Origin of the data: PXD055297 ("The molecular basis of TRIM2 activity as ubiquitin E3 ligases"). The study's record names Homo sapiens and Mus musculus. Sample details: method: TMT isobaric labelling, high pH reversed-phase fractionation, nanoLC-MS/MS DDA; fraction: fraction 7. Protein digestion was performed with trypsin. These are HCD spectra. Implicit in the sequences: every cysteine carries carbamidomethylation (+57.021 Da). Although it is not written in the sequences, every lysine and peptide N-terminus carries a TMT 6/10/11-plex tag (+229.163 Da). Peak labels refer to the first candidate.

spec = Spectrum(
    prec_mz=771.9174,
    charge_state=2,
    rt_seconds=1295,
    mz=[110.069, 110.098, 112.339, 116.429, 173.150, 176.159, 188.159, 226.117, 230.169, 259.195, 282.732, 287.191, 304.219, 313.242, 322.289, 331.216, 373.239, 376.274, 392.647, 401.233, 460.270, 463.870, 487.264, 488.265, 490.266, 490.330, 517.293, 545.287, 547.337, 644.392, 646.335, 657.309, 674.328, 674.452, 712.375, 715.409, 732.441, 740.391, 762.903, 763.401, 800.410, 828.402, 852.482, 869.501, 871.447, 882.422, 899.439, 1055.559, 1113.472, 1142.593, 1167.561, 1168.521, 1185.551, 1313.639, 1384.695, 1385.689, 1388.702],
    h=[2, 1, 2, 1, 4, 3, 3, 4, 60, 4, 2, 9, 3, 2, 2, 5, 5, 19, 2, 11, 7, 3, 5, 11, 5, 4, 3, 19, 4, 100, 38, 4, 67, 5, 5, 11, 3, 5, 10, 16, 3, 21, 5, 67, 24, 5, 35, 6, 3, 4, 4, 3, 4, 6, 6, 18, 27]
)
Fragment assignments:
376.274 → y1 +K
547.337 → y3 +GN
644.392 → y4 +P
869.501 → y7 +PGA
1055.559 → y9 +GE
1142.593 → y10 +S
287.191 → b1 +G
401.233 → b2 +N
488.265 → b3 +S
545.287 → b4 +G
674.328 → b5 +E
828.402 → b7 +PG
899.439 → b8 +A
1167.561 → b11 +PGN
852.482 → y7-NH3
259.195 → a1
373.239 → a2
460.270 → a3
517.293 → a4
646.335 → a5
800.410 → a7
871.447 → a8
762.903 → precursor-H2O 2+
763.401 → precursor-NH3 2+
226.117 → internal PGA
230.169 → tag ion
Candidates:
- GNSGEPGAPGNK: confident
Mods: only the fixed ones
Precursor error: -0.1 ppm
Matched intensity: 78%
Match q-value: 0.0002
Protein match: Collagen alpha-1(I) chain (Col1a1, P11087)
Position in protein: 420-431
Neutral mass: 1541.820 Da